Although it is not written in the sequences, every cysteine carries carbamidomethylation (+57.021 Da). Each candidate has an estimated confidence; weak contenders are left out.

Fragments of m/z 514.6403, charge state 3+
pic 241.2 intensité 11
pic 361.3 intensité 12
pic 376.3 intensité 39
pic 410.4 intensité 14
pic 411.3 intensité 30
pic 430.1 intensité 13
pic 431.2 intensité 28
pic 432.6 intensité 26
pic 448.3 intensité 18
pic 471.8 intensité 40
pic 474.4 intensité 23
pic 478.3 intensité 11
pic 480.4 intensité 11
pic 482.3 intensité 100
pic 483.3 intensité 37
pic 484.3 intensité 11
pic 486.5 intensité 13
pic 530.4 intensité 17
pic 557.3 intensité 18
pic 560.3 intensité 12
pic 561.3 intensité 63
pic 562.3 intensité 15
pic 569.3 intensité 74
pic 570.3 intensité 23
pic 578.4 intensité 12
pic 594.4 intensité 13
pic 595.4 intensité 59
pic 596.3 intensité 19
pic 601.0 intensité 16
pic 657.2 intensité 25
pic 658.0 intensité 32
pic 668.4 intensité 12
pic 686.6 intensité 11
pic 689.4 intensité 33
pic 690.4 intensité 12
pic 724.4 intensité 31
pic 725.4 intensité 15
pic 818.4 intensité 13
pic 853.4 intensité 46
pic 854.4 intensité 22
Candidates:
- K(+4.03)VESLQEEIAFLK(+4.03) (prob. 0.99)
Modified residues: a SILAC label on K1 and a SILAC label on K13
Formula: C70H108[2H]8N16O22
Taxon: Homo sapiens
Matched peaks: b3 361.3, y3 411.3, b4-NH3 431.2, b4 448.3, b8++ 474.4, y4 482.3, y4 13C 483.3, b10-H2O++ 557.3, b5 561.3, b5 13C 562.3, y5-NH3 578.4, y5 595.4, y5 13C 596.3, b6 689.4, b6 13C 690.4, y6 724.4, y6 13C 725.4, b7 818.4, y7 853.4, y7 13C 854.4

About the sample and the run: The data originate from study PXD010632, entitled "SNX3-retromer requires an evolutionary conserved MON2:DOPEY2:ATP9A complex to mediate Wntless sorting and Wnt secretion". Sample: Homo sapiens. The study identifies interaction partners of the retromer-associated sorting nexin SNX3 in human cells to understand how SNX3-retromer sorts the Wnt chaperone Wntless. GFP, GFP-SNX3 and GFP-SNX12 expressing RPE-1 cells were SILAC-labelled, immunoisolated with GFP traps, pooled and analysed together in one multiplexed LC-MS/MS dataset. Recorded for this sample: strain: RPE-1; material: cell lysate; extract: GFP nanotrap immunoprecipitation; silac channels: GFP (light), GFP-SNX3 (medium), GFP-SNX12 (heavy). Proteolysis: trypsin. Acquisition: CID on LTQ Orbitrap Velos. Low-resolution MS/MS; allow 0.5 m/z on fragment masses.